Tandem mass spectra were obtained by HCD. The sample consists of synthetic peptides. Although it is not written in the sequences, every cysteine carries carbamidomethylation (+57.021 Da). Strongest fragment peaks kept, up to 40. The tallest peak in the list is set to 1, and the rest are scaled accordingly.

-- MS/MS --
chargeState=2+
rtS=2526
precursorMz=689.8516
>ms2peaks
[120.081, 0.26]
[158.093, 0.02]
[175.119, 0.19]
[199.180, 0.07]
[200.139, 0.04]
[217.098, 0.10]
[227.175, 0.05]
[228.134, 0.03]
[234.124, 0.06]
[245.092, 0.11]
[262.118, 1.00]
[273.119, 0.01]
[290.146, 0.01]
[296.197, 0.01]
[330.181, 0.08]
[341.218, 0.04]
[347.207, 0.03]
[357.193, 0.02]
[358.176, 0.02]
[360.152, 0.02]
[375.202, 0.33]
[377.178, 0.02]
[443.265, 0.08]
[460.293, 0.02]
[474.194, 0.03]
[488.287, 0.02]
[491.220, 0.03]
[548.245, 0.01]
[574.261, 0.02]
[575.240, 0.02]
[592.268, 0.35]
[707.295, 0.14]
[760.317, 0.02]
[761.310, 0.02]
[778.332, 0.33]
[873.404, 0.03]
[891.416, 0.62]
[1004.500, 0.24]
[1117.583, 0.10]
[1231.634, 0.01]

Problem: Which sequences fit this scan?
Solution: FNLILADTNSDR 0.99

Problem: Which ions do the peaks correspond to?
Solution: 262.118 = b2, 891.416 = y8, 592.268 = y5, 778.332 = y7, 375.202 = b3, 120.081 = imm. F, 1004.500 = y9, 175.119 = y1, 707.295 = y6, 245.092 = b2-NH3, 1117.583 = y10, 199.180 = LI-CO internal, 234.124 = a2, 227.175 = LI internal, 200.139 = NL-CO internal, 341.218 = NLI internal, 228.134 = NL internal, 873.404 = y8-H2O, 491.220 = y4, 474.194 = y4-NH3, 347.207 = a3, 488.287 = b4, 460.293 = a4, 377.178 = y3, 575.240 = y5-NH3, 357.193 = b3-H2O, 358.176 = b3-NH3, 360.152 = y3-NH3, 761.310 = y7-NH3, 760.317 = y7-H2O, 158.093 = y1-NH3, 574.261 = y5-H2O, 290.146 = y2, 273.119 = y2-NH3, 1231.634 = y11

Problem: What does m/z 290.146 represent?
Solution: The signal at m/z 290.146 is annotated y2: the last 2 residues (DR), charge 1+.

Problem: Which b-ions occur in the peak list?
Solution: b2, b3 and b4.

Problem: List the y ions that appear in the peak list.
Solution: y1, y2, y3, y4, y5, y6, y7, y8, y9, y10 and y11.